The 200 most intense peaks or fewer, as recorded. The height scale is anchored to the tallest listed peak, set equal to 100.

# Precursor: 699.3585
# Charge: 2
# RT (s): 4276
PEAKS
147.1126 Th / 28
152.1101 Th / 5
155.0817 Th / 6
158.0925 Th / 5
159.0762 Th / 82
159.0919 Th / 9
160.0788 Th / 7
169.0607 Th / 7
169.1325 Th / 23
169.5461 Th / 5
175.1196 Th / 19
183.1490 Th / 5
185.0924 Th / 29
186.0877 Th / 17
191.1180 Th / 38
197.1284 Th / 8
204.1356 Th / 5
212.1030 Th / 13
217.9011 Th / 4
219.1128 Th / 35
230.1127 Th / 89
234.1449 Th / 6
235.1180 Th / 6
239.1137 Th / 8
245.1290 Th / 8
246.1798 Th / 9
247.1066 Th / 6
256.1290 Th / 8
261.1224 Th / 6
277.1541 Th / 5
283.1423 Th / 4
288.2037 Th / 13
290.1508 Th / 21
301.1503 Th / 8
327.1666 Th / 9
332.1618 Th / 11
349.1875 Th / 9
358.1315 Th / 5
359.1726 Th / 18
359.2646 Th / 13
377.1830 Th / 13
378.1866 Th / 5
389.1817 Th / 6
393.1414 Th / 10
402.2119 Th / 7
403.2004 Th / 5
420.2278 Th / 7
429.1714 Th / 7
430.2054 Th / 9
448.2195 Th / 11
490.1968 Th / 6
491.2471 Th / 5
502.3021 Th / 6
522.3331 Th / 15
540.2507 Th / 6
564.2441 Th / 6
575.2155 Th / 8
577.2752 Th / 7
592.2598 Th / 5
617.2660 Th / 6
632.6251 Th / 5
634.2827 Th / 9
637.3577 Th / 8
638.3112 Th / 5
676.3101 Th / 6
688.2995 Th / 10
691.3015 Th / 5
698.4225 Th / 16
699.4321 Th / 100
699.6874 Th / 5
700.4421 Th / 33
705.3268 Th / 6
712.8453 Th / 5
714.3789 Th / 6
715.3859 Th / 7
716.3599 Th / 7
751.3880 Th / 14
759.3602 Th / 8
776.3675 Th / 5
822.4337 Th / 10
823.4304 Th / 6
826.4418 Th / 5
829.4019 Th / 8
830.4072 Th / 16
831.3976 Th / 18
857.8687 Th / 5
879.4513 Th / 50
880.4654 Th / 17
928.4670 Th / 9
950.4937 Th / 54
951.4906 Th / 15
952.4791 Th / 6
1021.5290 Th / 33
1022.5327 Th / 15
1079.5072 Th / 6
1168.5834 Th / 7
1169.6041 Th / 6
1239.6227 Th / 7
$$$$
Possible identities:
1. SAAFAAGANDYLVK (very high, 99%)
Modifications: none
Elemental formula: C63H96N16O20
Error: +2.7 ppm
Intensity explained: 52%
Bond coverage: 12 of 13
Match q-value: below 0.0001
Protein: diguanylate cyclase (Rmet_3967, Q1LG91)
Location: 108-121
Taxon: Cupriavidus metallidurans
Precursor neutral mass: 1396.702 Da
Fragment ions: 147.1126 = y1 | 158.0925 = AN-28 internal | 159.0762 = b2 | 160.0788 = b2+i | 186.0877 = AN internal | 191.1180 = AF-28 internal | 212.1030 = b3-18 | 219.1128 = AF internal | 230.1127 = b3 | 246.1798 = y2 | 277.1541 = YL internal | 290.1508 = AAF internal | 349.1875 = a4 | 359.1726 = b4-18 | 359.2646 = y3 | 377.1830 = b4 | 378.1866 = b4+i | 393.1414 = NDY internal | 403.2004 = y7-17^2 | 430.2054 = b5-18 | 448.2195 = b5 | 491.2471 = DYLV internal | 522.3331 = y4 | 637.3577 = y5 | 751.3880 = y6 | 822.4337 = y7 | 823.4304 = y7+i | 879.4513 = y8 | 950.4937 = y9 | 951.4906 = y9+i | 1021.5290 = y10 | 1022.5327 = y10+i | 1168.5834 = y11 | 1239.6227 = y12

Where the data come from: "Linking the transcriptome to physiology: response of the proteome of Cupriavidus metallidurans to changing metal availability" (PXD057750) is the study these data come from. Sample from Cupriavidus metallidurans CH34. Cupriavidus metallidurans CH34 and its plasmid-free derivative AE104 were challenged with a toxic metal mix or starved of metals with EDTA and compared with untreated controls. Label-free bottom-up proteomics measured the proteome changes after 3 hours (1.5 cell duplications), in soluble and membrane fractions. Recorded for this sample: medium: Tris-buffered mineral salt medium with sodium gluconate. Protein cleavage by trypsin. Spectra from Orbitrap Exploris 480, fragmentation method HCD.